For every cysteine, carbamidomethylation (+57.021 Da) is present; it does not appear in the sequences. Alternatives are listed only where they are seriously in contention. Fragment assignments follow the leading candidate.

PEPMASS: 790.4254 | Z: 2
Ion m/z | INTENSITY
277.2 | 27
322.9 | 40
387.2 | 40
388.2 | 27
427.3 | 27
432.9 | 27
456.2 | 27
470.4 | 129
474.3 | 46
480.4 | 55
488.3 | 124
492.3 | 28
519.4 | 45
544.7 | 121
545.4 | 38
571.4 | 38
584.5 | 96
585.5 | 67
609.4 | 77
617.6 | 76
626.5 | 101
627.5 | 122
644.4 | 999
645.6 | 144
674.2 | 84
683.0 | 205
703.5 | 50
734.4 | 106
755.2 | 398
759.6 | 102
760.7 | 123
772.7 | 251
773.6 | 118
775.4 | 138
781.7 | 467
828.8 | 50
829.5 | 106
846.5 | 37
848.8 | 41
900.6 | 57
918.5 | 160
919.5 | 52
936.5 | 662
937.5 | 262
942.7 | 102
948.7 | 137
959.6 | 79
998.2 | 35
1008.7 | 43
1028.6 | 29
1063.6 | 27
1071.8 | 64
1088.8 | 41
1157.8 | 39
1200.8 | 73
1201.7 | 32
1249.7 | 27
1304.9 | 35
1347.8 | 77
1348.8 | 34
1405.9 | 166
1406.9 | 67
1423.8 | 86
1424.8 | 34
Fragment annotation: 427.3 y3-NH3; 474.3 b4-H2O; 480.4 y8(2+); 492.3 b4; 544.7 y9(2+); 609.4 y10(2+); 626.5 y5-H2O; 627.5 y5-NH3; 644.4 y5; 645.6 y5 M+1; 683.0 y11(2+); 734.4 b6; 759.6 y6; 781.7 prec-H2O(2+); 829.5 y7-NH3; 846.5 y7; 918.5 b8-H2O; 936.5 b8; 937.5 b8 M+1; 942.7 y8-NH3; 959.6 y8; 1200.8 y10-NH3; 1201.7 y10-NH3 M+1; 1249.7 b11; 1347.8 y11-NH3; 1348.8 y11-NH3 M+1; 1405.9 b12; 1406.9 b12 M+1
Best candidate: SKFEELSDSLIRR [0.99]
Elemental formula: C68H114N20O23
Error: -0.2 ppm
Share of listed intensity explained: 62%
Cleavages seen: 9 of 12
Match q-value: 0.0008
Protein match: Chaperone protein DnaK (dnaK, A6QHC3)
Location: 273-285
Species: Staphylococcus aureus
Stretches of unproven order: S1-K2, S9-I11

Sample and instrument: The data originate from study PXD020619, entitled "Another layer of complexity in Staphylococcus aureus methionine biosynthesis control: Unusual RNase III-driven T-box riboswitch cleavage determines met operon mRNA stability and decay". The biological source of the sample is Staphylococcus aureus subsp. aureus str. Newman. Proteolysis was carried out with trypsin. Fragment tolerance: 0.5 m/z.